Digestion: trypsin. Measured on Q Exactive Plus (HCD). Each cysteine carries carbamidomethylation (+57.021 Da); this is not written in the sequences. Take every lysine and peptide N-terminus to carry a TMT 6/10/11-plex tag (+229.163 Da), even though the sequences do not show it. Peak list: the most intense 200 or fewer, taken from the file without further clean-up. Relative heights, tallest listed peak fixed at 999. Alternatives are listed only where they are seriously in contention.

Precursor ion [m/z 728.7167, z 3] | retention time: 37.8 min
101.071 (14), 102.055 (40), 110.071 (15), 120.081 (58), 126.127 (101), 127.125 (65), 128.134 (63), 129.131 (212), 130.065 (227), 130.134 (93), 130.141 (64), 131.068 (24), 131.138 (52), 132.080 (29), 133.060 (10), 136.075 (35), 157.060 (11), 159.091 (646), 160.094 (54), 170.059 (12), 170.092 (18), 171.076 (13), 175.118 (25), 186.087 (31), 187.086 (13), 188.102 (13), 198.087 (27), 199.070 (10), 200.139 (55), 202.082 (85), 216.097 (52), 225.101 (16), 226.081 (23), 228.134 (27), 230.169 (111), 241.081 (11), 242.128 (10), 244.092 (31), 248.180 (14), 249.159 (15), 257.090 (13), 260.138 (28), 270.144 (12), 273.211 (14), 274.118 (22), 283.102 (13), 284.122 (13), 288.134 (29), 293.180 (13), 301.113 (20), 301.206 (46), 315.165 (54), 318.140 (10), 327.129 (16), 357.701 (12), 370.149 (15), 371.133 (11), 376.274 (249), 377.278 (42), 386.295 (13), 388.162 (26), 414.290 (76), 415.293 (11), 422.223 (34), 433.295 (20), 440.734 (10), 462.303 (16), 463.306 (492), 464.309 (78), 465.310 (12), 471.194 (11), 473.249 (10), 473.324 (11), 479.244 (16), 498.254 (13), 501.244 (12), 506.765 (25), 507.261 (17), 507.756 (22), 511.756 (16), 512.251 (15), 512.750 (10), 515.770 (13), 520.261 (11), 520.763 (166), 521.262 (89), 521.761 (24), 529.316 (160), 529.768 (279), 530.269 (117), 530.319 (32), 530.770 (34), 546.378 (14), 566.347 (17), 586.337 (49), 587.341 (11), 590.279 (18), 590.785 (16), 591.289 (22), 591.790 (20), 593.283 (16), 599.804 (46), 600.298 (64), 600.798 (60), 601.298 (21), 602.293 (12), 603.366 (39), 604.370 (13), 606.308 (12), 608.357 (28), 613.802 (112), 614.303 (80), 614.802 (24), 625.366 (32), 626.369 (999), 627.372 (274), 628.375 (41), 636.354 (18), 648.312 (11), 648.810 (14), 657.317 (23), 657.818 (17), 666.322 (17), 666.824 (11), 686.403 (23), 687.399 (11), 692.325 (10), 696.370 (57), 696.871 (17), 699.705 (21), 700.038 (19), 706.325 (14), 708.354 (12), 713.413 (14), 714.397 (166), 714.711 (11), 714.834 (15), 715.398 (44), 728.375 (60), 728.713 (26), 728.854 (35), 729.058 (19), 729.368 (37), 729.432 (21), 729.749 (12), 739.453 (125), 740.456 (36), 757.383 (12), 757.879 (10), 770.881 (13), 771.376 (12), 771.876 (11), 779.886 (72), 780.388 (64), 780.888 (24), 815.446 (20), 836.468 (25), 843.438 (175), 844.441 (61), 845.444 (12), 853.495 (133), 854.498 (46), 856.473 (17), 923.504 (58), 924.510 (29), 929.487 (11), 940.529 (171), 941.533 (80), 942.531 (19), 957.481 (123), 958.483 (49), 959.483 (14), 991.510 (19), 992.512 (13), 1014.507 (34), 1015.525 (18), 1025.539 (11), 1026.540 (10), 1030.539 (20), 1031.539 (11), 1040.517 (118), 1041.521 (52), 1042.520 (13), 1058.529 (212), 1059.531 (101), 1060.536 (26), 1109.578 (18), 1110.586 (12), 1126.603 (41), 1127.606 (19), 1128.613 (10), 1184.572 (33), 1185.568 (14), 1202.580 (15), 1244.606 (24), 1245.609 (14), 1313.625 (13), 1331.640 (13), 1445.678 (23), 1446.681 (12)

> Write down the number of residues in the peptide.
Peptide length = 15 residues.

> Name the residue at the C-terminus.
Lysine [K].

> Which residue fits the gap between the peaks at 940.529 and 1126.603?
Gap 186.074: tryptophan (W), residue mass 186.079.

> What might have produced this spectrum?
AIDGQENTWSNIYSK
How sure: 0.99
Also possible: none close

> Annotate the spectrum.
101.071 imm Q | 102.055 imm E | 126.127 reporter ion | 127.125 reporter ion | 128.134 reporter ion | 129.131 reporter ion | 130.134 reporter ion | 130.141 reporter ion | 131.138 reporter ion | 136.075 imm Y | 159.091 imm W | 160.094 imm W isotope | 186.087 int(GQ) | 188.102 int(NT-CO) | 198.087 int(NT-H2O) | 200.139 int(NI-CO) | 202.082 int(SN) | 216.097 int(NT) | 226.081 int(EN-H2O) | 228.134 int(NI) | 230.169 intact tag | 244.092 int(EN) | 260.138 int(TW-CO) | 273.211 a1 | 274.118 int(WS) | 288.134 int(TW) | 301.113 int(DGQ) | 301.206 b1 | 315.165 int(SNI) | 370.149 int(WSN-H2O) | 376.274 y1 | 377.278 y1 isotope | 386.295 a2 | 388.162 int(WSN) | 414.290 b2 | 415.293 b2 isotope | 463.306 y2 | 464.309 y2 isotope | 465.310 y2 2nd isotope | 501.244 int(WSNI) | 529.316 b3 | 530.319 b3 isotope | 586.337 b4 | 587.341 b4 isotope | 608.357 y3-H2O | 626.369 y3 | 627.372 y3 isotope | 628.375 y3 2nd isotope | 686.403 a5 | 714.397 b5 | 715.398 b5 isotope | 728.713 precursor+++ | 739.453 y4 | 740.456 y4 isotope | 815.446 a6 | 836.468 y5-NH3 | 843.438 b6 | 844.441 b6 isotope | 845.444 b6 2nd isotope | 853.495 y5 | 854.498 y5 isotope | 923.504 y6-NH3 | 924.510 y6-NH3 isotope | 929.487 a7 | 940.529 y6 | 941.533 y6 isotope | 942.531 y6 2nd isotope | 957.481 b7 | 958.483 b7 isotope | 959.483 b7 2nd isotope | 1030.539 a8 | 1031.539 a8 isotope | 1040.517 b8-H2O | 1041.521 b8-H2O isotope | 1042.520 b8-H2O 2nd isotope | 1058.529 b8 | 1059.531 b8 isotope | 1060.536 b8 2nd isotope | 1109.578 y7-NH3 | 1110.586 y7-NH3 isotope | 1126.603 y7 | 1127.606 y7 isotope | 1128.613 y7 2nd isotope | 1244.606 b9 | 1245.609 b9 isotope | 1313.625 b10-H2O | 1331.640 b10 | 1445.678 b11 | 1446.681 b11 isotope

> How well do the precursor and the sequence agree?
Theory gives m/z 728.7161; the error is then +0.8 ppm.